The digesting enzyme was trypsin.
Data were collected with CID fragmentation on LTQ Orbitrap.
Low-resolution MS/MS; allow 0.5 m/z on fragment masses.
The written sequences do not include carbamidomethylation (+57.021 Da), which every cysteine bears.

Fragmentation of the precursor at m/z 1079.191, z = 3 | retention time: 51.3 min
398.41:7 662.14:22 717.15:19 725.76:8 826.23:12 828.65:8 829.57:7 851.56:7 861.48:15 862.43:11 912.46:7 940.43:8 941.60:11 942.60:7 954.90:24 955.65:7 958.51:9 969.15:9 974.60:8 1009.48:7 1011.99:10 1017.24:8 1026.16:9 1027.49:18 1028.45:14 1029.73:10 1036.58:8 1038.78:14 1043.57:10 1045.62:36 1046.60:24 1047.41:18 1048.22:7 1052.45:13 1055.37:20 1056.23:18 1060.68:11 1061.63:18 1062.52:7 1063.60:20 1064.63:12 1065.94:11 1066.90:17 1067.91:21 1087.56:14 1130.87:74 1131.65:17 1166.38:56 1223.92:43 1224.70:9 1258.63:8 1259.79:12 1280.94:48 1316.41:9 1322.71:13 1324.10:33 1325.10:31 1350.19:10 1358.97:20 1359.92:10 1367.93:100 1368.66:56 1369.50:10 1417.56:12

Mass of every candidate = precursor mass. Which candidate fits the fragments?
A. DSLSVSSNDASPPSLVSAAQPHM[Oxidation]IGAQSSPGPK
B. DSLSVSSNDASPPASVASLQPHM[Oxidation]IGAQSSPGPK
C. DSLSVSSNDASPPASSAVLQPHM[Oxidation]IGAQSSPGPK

B, i.e. DSLSVSSNDASPPASVASLQPHM[Oxidation]IGAQSSPGPK.

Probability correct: 0.99
Peak labels: 398.41 = y4 | 826.23 = y16^2 | 861.48 = y17^2 | 912.46 = y28^3 | 941.60 = y10 | 942.60 = y10 iso1 | 954.90 = y19^2 | 958.51 = b10-H2O | 1011.99 = y31^3 | 1038.78 = y21^2 | 1063.60 = b11 | 1064.63 = b11 iso1 | 1130.87 = y23^2 | 1166.38 = y24^2 | 1223.92 = y25^2 | 1259.79 = b26-H2O^2 | 1280.94 = y26^2 | 1322.71 = y13 | 1324.10 = y27^2 | 1367.93 = y28^2 | 1417.56 = y29^2